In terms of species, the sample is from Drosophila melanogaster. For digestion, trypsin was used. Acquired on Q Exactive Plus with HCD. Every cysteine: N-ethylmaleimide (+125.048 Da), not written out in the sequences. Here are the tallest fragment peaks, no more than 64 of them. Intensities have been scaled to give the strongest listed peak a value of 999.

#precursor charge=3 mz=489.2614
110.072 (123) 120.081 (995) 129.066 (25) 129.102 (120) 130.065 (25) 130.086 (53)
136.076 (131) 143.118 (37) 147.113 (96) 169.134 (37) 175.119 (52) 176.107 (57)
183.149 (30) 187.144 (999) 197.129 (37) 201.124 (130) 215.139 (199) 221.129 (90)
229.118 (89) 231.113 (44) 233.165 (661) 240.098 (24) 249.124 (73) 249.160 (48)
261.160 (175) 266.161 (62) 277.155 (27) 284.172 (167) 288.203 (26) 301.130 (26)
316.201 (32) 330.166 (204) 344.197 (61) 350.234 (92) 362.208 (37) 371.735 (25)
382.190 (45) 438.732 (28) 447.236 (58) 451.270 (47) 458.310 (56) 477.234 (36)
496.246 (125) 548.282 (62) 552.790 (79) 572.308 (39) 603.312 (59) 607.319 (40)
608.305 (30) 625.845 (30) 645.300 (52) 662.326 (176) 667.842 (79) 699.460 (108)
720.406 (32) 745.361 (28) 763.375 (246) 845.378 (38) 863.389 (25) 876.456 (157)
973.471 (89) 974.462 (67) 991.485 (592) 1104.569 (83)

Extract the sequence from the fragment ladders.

Taking the precursor at m/z 489.2614 with its charge of 3+, we get a neutral mass of 1464.762 Da.

Starting from water plus a proton (19.018), the y series reads from the C-terminus:
y1 147.113: +128.095 = K
y2 284.172: +137.059 = H
y3 447.236: +163.064 = Y
y4 548.282: +101.046 = T
y5 662.326: +114.044 = N
y6 763.375: +101.049 = T
y7 876.456: +113.081 = L/I
y8 991.485: +115.029 = D
y9 1104.569: +113.084 = L/I
Going from the last y ion to the whole peptide (MH+): 361.20 = a gap of unknown composition

b series from the N-terminal end, starting value H+ (1.007):
b2 261.160: +260.153 = maybe F + L/I; order not shown
b3 362.208: +101.048 = T

Reading, N- to C-terminus: [260.153]TLDLTNTYHK (unresolved stretches are given as masses). Each L may be isoleucine.

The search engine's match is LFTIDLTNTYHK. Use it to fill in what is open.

260.153 Da is LF, whose residues add up to 260.152.
Peptide mass: 1464.761 Da (calculated).

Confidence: 99%
Peak annotations: 110.072 (Imm-H) | 120.081 (Imm-F) | 129.102 (y1-18) | 130.086 (y1-17) | 136.076 (Imm-Y) | 147.113 (y1) | 187.144 (internal TI-28) | 197.129 (internal TI-18) | 201.124 (internal ID-28) | 215.139 (internal TI) | 221.129 (internal FT-28) | 229.118 (internal ID) | 231.113 (internal FT-18) | 233.165 (a2) | 249.124 (internal FT) | 261.160 (b2) | 266.161 (y2-18) | 284.172 (y2) | 301.130 (internal YH) | 330.166 (internal TID) | 344.197 (b3-18) | 362.208 (b3) | 382.190 (y6^2) | 438.732 (y7^2) | 447.236 (y3) | 477.234 (internal FTID) | 496.246 (y8^2) | 548.282 (y4) | 552.790 (y9^2) | 572.308 (b5-18) | 603.312 (y10^2) | 645.300 (y5-17) | 662.326 (y5) | 667.842 (y11-18^2) | 745.361 (y6-18) | 763.375 (y6) | 876.456 (y7) | 973.471 (y8-18) | 974.462 (y8-17) | 991.485 (y8) | 1104.569 (y9)